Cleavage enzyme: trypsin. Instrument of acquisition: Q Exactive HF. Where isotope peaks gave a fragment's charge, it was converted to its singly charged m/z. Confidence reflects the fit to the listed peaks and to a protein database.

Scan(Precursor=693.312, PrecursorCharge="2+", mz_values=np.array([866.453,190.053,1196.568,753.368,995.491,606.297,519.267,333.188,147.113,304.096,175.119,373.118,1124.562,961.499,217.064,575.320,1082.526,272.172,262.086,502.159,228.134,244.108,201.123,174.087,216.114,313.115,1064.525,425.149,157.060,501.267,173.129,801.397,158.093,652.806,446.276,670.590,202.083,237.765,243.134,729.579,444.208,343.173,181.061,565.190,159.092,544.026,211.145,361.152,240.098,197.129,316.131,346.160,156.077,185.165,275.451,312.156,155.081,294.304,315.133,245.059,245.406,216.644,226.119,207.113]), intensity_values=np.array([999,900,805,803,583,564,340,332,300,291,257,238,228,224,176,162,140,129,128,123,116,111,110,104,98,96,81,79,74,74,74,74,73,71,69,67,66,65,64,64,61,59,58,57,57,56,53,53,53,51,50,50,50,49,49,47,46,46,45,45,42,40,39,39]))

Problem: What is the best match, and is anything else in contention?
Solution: [Acetyl]-M[Oxidation]NSELFSWGTR
Probability correct: 99%
Other possibilities: none

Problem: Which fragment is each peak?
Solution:
158.093 y1-17
159.092 imm W
174.087 int(NS-28)
175.119 y1
190.053 b1
202.083 int(NS)
216.114 int(WG-28)
240.098 b2-64
243.134 int(EL)
244.108 int(WG)
304.096 b2
333.188 y3
373.118 b3-18
444.208 int(NSEL)
502.159 b4-18
519.267 y4
606.297 y5
753.368 y6
866.453 y7
995.491 y8
1064.525 y9-18
1082.526 y9
1196.568 y10

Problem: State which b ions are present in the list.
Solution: b1 and b2.